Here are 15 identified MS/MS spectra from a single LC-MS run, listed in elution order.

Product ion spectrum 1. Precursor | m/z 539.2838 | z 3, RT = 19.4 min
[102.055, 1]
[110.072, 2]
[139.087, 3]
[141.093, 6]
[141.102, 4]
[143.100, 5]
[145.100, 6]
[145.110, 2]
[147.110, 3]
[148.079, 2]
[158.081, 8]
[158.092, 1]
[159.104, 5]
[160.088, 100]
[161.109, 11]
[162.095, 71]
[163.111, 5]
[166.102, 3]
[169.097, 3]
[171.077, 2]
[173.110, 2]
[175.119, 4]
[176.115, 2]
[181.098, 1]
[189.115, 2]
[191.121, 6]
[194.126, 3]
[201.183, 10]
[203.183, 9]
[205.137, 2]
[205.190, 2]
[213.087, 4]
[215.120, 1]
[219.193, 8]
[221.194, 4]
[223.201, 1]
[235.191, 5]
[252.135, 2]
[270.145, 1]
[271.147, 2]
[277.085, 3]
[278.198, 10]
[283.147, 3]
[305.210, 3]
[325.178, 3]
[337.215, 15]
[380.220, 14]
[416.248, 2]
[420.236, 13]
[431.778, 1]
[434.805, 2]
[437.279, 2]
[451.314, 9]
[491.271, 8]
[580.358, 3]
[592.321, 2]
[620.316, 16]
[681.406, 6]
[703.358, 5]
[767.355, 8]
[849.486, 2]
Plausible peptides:
1) (+304.21)-DAEM(+15.99)PATEK(+304.21) (confidence 0.99)
Ions assigned: {"102.055": "immonium E", "305.210": "tag ion", "416.248": "y5-H2O^2+", "420.236": "b1", "451.314": "y1", "491.271": "b2", "580.358": "y2", "592.321": "a3", "620.316": "b3", "681.406": "y3", "767.355": "b4", "849.486": "y5"}

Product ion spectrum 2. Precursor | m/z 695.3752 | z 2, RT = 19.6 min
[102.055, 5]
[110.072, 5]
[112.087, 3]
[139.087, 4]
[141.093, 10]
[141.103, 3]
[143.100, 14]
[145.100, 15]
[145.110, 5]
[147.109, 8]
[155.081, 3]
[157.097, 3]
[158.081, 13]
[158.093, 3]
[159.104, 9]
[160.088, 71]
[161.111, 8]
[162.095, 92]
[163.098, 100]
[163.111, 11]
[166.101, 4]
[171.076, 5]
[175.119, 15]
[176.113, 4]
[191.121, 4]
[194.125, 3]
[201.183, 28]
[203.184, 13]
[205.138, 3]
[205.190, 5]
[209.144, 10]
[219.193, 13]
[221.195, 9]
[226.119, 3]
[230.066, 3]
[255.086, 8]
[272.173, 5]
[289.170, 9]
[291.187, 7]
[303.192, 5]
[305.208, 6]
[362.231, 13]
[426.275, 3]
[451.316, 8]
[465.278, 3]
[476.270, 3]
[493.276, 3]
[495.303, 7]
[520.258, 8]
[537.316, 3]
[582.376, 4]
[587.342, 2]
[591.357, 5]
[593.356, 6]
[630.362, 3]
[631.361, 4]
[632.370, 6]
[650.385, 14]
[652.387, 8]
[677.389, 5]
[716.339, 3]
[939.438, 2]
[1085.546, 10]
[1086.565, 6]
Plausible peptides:
1) (+304.21)-GMTSEEK(+304.21) (confidence 0.85)
Ions assigned: {"102.055": "immonium E", "362.231": "b1", "451.316": "y1", "465.278": "a2", "493.276": "b2", "939.438": "b6"}

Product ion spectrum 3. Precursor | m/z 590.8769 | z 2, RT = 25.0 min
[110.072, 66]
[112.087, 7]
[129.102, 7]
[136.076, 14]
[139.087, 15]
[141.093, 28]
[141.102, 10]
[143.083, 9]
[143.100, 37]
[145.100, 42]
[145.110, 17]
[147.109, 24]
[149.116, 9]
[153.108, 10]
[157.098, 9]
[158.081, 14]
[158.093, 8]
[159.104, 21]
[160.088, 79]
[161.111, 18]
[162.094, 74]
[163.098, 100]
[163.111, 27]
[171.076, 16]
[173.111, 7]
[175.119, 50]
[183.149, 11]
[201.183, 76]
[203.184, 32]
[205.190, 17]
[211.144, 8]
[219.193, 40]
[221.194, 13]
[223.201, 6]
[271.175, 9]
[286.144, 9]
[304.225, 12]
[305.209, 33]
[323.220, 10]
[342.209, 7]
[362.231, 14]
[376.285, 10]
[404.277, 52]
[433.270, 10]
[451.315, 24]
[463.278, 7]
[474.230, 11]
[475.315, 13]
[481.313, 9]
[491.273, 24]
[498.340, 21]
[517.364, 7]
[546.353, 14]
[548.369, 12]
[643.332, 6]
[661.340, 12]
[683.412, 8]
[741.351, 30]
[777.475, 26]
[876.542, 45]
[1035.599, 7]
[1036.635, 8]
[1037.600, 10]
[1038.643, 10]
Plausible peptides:
1) (+304.21)-VAAHPILR (confidence 0.98)
Ions assigned: {"110.072": "immonium H", "112.087": "immonium R-NH3", "158.093": "y1-NH3", "175.119": "y1", "271.175": "y2-NH3", "342.209": "b4^2+", "376.285": "a1", "404.277": "b1", "475.315": "b2", "481.313": "y4-NH3", "498.340": "y4", "546.353": "b3", "683.412": "b4", "777.475": "y7"}

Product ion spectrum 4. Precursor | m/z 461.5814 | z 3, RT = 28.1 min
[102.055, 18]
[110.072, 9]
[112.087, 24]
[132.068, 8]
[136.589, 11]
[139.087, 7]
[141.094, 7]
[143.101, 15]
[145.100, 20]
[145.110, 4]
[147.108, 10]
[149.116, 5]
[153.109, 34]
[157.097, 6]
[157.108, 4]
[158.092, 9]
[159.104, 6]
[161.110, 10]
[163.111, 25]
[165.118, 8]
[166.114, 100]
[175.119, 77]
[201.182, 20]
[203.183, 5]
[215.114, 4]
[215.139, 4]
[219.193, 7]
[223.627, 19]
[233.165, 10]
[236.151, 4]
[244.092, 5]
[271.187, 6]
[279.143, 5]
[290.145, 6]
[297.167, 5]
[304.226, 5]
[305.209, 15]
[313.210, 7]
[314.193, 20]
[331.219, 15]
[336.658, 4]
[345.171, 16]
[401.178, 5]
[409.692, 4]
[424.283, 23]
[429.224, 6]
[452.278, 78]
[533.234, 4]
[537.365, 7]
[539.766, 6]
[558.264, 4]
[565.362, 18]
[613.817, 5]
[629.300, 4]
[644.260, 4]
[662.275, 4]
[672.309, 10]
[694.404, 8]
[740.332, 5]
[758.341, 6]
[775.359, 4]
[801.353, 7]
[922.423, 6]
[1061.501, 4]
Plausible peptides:
1) (+304.21)-FLENEDRR (confidence 0.99)
Ions assigned: {"102.055": "immonium E", "112.087": "immonium R-NH3", "157.108": "y1-H2O", "158.092": "y1-NH3", "166.114": "y2^2+", "175.119": "y1", "215.114": "y3-NH3^2+", "223.627": "y3^2+", "244.092": "internal EN", "279.143": "y4-H2O^2+", "313.210": "y2-H2O", "314.193": "y2-NH3", "331.219": "y2", "336.658": "y5-NH3^2+", "345.171": "y5^2+", "401.178": "y6-NH3^2+", "409.692": "y6^2+", "424.283": "a1", "429.224": "y3-NH3", "452.278": "b1", "537.365": "a2", "558.264": "y4-NH3", "565.362": "b2", "672.309": "y5-NH3", "694.404": "b3", "801.353": "y6-NH3"}

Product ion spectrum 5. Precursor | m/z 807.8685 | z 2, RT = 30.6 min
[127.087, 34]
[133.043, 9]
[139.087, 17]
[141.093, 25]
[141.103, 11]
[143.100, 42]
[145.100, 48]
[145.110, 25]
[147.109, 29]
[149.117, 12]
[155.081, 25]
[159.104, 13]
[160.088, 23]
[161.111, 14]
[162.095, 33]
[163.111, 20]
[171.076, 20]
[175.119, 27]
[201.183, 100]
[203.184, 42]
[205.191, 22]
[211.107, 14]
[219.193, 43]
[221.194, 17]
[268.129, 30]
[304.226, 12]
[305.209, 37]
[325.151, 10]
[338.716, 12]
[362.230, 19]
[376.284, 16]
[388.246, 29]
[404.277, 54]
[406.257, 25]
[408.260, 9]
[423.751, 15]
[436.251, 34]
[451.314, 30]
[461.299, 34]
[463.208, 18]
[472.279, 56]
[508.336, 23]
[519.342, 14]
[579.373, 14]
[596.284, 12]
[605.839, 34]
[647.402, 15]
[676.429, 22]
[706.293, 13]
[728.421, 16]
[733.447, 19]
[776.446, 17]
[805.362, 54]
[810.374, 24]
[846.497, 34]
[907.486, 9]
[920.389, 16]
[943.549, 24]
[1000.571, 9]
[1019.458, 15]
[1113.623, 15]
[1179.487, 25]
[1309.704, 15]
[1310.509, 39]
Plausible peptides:
1) (+304.21)-MC(+57.02)VDVNEC(+57.02)QR (confidence 0.99)
Ions assigned: {"133.043": "immonium C(cam)", "175.119": "y1", "408.260": "a1", "436.251": "b1", "463.208": "y3", "596.284": "b2", "706.293": "y5", "805.362": "y6", "810.374": "b4", "920.389": "y7", "1019.458": "y8", "1179.487": "y9"}

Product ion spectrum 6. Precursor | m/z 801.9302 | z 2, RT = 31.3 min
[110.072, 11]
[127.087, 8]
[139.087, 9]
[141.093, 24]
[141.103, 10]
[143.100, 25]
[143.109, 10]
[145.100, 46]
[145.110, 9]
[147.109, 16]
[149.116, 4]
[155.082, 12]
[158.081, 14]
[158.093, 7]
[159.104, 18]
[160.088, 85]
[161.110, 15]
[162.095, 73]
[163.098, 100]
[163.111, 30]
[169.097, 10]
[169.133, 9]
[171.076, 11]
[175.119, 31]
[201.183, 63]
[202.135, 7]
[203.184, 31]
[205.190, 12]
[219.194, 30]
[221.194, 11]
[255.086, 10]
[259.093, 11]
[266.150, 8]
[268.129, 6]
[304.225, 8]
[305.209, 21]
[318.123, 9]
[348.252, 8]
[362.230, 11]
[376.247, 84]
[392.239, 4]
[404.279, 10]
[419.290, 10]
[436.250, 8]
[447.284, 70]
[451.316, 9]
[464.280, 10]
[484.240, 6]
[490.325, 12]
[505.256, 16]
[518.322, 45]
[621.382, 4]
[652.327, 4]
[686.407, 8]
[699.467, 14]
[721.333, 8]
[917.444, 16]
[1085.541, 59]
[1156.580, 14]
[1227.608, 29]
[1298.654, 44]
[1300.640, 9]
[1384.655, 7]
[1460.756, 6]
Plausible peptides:
1) (+304.21)-AAAPAPVSEAVC(+57.02)R (confidence 0.99)
Ions assigned: {"158.093": "y1-NH3", "175.119": "y1", "266.150": "internal PAP", "318.123": "y2-NH3", "348.252": "a1", "376.247": "b1", "419.290": "a2", "447.284": "b2", "484.240": "internal PVSEA", "490.325": "a3", "505.256": "y4", "518.322": "b3", "686.407": "b5", "721.333": "y6", "917.444": "y8", "1085.541": "y10", "1156.580": "y11", "1227.608": "y12"}

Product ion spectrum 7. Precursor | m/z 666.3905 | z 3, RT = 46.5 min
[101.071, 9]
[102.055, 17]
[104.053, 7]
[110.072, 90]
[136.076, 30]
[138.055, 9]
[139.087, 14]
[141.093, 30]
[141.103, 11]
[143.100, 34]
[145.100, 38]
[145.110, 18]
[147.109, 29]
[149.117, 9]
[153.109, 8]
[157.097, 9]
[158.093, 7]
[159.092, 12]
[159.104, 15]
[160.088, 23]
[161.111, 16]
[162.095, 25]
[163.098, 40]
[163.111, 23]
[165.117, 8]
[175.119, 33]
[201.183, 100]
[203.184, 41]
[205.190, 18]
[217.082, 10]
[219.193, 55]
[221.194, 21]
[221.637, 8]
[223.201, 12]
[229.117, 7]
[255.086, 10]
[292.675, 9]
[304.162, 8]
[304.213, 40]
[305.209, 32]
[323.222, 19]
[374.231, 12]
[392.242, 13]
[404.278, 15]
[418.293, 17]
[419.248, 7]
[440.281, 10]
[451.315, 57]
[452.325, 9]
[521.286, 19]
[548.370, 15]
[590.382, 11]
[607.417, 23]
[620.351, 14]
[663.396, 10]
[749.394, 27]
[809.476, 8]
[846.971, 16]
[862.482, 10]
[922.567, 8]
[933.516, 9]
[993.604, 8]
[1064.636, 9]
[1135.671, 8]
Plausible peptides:
1) (+304.21)-SEVELAAALSDK(+304.21)R (confidence 0.90)
Ions assigned: {"102.055": "immonium E", "158.093": "y1-NH3", "175.119": "y1", "304.213": "y2^2+", "305.209": "tag ion", "392.242": "b1", "521.286": "b2", "590.382": "y2-NH3", "607.417": "y2", "620.351": "b3", "749.394": "b4", "809.476": "y4", "862.482": "b5", "922.567": "y5", "933.516": "b6", "993.604": "y6", "1064.636": "y7", "1135.671": "y8"}

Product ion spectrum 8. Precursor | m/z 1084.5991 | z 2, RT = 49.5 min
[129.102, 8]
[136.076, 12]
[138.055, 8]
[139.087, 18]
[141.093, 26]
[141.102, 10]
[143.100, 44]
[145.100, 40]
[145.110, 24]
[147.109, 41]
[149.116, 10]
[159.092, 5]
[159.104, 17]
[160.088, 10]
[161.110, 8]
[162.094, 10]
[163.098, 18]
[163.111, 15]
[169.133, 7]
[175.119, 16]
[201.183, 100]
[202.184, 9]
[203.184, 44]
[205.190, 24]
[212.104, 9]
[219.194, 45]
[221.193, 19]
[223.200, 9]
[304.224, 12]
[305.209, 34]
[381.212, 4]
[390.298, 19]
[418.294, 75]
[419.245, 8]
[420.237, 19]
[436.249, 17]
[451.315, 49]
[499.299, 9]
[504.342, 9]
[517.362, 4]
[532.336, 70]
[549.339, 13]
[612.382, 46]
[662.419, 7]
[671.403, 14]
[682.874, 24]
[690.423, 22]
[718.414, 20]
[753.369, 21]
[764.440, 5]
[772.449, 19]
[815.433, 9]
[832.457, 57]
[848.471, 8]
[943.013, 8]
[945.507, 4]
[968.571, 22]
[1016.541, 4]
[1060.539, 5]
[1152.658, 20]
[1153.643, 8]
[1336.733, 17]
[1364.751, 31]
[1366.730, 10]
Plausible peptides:
1) (+304.21)-LNWNPSPSPVTGYK(+304.21) (confidence 0.99)
Ions assigned: {"136.076": "immonium Y", "159.092": "immonium W", "305.209": "tag ion", "381.212": "internal PSPV", "390.298": "a1", "418.294": "b1", "451.315": "y1", "504.342": "a2", "532.336": "b2", "671.403": "y3", "690.423": "a3", "718.414": "b3", "772.449": "y4", "815.433": "b4-NH3", "832.457": "b4", "968.571": "y6", "1016.541": "b6", "1152.658": "y8", "1336.733": "y10"}

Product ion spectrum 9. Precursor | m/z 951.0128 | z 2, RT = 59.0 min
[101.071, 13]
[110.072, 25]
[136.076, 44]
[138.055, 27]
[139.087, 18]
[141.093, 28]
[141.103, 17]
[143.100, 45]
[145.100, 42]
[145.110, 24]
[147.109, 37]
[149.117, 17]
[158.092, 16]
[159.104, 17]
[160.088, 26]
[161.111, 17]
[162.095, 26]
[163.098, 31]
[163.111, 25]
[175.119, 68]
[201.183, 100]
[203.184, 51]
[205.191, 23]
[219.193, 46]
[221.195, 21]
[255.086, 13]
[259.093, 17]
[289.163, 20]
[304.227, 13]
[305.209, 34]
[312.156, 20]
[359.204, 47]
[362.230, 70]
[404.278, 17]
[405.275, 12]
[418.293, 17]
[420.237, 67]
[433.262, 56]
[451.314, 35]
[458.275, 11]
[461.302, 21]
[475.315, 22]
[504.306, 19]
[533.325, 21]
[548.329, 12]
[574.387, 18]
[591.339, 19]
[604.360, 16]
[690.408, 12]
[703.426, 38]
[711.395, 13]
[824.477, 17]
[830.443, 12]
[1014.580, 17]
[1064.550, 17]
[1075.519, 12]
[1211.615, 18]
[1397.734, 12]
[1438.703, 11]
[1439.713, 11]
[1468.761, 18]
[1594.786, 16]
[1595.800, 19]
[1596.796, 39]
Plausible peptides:
1) (+304.21)-QASVFSFGLGAQAASR (confidence 0.90)
Ions assigned: {"101.071": "immonium Q", "158.092": "y1-NH3", "175.119": "y1", "405.275": "a1", "504.306": "b2", "591.339": "b3", "690.408": "b4", "830.443": "y9", "1064.550": "y11", "1211.615": "y12", "1397.734": "y14", "1468.761": "y15"}

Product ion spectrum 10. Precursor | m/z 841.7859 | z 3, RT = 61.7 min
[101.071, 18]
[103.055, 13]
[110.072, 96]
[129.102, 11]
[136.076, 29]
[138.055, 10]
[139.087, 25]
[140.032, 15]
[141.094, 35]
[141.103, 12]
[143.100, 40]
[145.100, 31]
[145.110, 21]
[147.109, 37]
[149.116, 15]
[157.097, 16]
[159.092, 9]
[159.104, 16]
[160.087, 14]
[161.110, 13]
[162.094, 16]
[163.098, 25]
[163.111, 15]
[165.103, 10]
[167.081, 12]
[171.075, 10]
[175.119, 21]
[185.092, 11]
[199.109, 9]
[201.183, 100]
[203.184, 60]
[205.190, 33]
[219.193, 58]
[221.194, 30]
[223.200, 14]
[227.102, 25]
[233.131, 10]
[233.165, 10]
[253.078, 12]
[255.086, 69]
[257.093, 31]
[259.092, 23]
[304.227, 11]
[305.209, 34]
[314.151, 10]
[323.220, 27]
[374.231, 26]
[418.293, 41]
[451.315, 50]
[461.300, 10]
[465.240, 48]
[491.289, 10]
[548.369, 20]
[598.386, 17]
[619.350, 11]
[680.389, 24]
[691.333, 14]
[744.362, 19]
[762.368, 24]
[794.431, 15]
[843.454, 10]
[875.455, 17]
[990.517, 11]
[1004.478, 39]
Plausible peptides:
1) (+304.21)-LFDYFPK(+304.21)PYPNSEAAR (confidence 0.90)
Ions assigned: {"136.076": "immonium Y", "175.119": "y1", "418.293": "b1", "680.389": "b3", "744.362": "y7", "843.454": "b4", "990.517": "b5", "1004.478": "y9"}

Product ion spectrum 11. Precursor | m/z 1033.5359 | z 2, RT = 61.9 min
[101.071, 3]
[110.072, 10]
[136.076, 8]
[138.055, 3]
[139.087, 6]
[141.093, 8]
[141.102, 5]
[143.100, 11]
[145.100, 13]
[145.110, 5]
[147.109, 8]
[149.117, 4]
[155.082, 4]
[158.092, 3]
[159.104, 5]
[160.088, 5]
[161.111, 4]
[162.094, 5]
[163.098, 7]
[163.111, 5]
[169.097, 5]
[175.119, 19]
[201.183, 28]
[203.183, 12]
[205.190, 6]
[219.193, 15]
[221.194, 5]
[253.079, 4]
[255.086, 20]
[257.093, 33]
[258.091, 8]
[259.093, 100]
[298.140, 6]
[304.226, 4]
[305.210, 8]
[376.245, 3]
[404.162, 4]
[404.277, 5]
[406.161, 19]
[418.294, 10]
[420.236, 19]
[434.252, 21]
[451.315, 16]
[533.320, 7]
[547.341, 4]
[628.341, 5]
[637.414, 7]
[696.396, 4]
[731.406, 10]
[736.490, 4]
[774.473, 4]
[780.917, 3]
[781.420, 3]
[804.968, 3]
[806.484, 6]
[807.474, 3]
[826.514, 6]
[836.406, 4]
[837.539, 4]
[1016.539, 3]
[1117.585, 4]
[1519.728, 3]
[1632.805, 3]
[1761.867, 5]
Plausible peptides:
1) (+304.21)-EIC(+57.02)ELTGIDQSVLER (confidence 0.90)
Ions assigned: {"101.071": "immonium Q", "158.092": "y1-NH3", "175.119": "y1", "434.252": "b1", "547.341": "b2", "731.406": "y6", "836.406": "b4", "1016.539": "y9", "1117.585": "y10", "1519.728": "y13", "1632.805": "y14"}

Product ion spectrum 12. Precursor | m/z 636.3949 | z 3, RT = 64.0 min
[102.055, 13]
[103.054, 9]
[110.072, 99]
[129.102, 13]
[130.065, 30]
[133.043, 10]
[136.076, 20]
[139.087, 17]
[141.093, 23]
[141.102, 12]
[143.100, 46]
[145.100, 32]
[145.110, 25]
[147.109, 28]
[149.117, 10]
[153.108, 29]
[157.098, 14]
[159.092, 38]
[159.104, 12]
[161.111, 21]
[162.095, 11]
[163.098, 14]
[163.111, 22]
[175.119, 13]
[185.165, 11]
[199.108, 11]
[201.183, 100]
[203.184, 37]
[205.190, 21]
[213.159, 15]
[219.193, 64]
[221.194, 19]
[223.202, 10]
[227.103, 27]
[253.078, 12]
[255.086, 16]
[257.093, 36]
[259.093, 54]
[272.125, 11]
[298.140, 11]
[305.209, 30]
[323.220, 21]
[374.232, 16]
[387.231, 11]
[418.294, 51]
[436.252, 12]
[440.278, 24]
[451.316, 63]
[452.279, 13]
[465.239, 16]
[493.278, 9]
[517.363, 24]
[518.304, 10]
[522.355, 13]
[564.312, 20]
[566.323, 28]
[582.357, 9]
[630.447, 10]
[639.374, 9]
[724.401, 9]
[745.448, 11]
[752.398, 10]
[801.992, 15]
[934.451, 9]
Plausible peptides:
1) (+304.21)-ILVELADEK(+304.21)IR (confidence 0.85)
Ions assigned: {"102.055": "immonium E", "175.119": "y1", "418.294": "b1", "518.304": "y6^2+", "630.447": "b3", "639.374": "y8^2+", "745.448": "y10^2+", "801.992": "b9-NH3^2+"}

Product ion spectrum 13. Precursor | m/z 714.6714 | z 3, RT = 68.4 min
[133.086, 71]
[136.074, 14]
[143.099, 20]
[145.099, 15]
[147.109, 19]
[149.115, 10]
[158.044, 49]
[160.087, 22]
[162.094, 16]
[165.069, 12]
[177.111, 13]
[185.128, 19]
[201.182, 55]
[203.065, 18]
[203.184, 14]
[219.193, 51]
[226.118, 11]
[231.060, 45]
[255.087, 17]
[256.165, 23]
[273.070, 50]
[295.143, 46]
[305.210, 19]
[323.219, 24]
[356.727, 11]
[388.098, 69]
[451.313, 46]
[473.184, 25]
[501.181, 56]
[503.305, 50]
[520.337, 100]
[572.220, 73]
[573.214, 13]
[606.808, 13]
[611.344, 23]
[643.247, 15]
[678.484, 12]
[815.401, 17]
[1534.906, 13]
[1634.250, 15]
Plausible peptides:
1) (+42.01)-DDDIAALVVDNGSGM(+15.99)C(+57.02)K(+304.21) (confidence 0.99)
Ions assigned: {"158.044": "b1", "256.165": "internal IAA", "273.070": "b2", "305.210": "tag ion", "388.098": "b3", "451.313": "y1", "473.184": "a4", "501.181": "b4", "572.220": "b5", "611.344": "y2", "643.247": "b6", "815.401": "y4"}

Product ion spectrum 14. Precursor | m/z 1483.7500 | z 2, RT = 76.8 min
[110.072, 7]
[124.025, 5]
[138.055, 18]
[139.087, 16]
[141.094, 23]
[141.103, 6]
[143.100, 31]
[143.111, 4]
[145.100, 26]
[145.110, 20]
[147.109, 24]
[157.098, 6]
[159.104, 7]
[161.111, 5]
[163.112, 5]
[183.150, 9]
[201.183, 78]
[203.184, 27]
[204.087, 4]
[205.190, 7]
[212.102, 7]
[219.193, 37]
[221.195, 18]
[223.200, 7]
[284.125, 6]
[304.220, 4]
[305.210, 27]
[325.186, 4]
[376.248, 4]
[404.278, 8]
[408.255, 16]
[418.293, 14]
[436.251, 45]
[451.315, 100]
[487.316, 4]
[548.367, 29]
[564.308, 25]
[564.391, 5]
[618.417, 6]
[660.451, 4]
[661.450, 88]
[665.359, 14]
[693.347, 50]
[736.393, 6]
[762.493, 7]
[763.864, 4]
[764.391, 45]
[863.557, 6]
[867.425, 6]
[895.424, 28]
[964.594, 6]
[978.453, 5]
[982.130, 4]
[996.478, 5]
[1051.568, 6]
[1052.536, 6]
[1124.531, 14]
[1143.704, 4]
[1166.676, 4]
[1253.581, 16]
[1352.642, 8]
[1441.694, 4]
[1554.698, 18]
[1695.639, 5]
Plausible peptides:
1) (+304.21)-MQEAMTQEVSDVFSDTTTPIK(+304.21) (confidence 0.99)
Ions assigned: {"305.210": "tag ion", "408.255": "a1", "436.251": "b1", "451.315": "y1", "564.308": "b2", "564.391": "y2", "661.450": "y3", "665.359": "a3", "693.347": "b3", "736.393": "a4", "762.493": "y4", "764.391": "b4", "863.557": "y5", "895.424": "b5", "964.594": "y6", "978.453": "b6-H2O", "996.478": "b6", "1124.531": "b7", "1253.581": "b8", "1352.642": "b9", "1554.698": "b11"}

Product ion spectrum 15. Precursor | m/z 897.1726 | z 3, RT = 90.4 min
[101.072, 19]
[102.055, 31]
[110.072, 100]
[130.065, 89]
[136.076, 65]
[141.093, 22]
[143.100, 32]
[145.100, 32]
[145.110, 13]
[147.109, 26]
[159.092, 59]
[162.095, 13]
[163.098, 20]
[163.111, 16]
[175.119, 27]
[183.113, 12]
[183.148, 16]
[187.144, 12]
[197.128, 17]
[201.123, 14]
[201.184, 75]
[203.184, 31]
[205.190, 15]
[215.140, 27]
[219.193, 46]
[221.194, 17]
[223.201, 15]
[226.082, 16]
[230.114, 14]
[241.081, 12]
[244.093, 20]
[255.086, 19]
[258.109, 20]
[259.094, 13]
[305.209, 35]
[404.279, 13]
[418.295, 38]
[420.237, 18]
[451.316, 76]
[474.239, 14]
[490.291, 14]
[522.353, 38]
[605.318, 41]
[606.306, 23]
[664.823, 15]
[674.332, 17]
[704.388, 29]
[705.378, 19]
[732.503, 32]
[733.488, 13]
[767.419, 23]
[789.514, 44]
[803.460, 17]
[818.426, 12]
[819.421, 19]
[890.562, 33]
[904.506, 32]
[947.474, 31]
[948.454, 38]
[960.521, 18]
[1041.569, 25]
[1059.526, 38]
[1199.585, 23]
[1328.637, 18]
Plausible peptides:
1) (+304.21)-ISFDEYWTLIGGITGPIAK(+304.21) (confidence 0.90)
Ions assigned: {"102.055": "immonium E", "136.076": "immonium Y", "159.092": "immonium W", "305.209": "tag ion", "418.295": "b1", "451.316": "y1", "522.353": "y2", "767.419": "b4", "789.514": "y5", "890.562": "y6", "1059.526": "b6", "1328.637": "b8-H2O"}

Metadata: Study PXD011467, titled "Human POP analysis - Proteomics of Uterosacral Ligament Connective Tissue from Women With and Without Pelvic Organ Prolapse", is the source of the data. Species: Homo sapiens. Recorded for this sample: material: uterosacral ligament connective tissue. Digest: trypsin. Data were collected on Q Exactive.